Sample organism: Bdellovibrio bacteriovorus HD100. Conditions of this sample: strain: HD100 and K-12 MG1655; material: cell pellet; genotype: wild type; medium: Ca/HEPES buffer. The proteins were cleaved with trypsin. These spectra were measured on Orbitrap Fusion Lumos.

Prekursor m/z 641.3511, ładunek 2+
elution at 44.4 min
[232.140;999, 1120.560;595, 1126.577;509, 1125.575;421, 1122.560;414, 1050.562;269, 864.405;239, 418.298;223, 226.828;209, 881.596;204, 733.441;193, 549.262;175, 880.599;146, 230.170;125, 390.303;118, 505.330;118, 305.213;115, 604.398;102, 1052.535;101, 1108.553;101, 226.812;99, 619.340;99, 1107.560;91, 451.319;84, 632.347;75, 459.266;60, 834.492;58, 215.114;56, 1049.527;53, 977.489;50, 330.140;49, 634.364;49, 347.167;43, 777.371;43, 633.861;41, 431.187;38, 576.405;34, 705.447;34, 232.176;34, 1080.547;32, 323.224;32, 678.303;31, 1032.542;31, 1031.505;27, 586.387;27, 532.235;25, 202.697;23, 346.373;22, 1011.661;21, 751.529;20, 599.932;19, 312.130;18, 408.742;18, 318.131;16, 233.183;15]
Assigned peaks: 232.140 -> y2, 1050.562 -> b7, 864.405 -> y8, 418.298 -> b1, 733.441 -> b4, 549.262 -> y5, 390.303 -> a1, 505.330 -> b2, 305.213 -> cleaved tag, 604.398 -> b3, 632.347 -> parent-H2O++, 834.492 -> b5, 215.114 -> y2-NH3, 330.140 -> y3-NH3, 347.167 -> y3, 777.371 -> y7, 431.187 -> y4-NH3, 576.405 -> a3, 705.447 -> a4, 678.303 -> y6, 586.387 -> b3-H2O, 532.235 -> y5-NH3, 318.131 -> internal TTD
Candidate peptides:
1) [TMTpro]-ISVETTDGR (secure, 99%)
Formula: C47[13C]7H93N13[15N]2O20; Error: -1.6 ppm; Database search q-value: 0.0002; Protein's organism: Bdellovibrio bacteriovorus; Order not shown by the fragments: G8-R9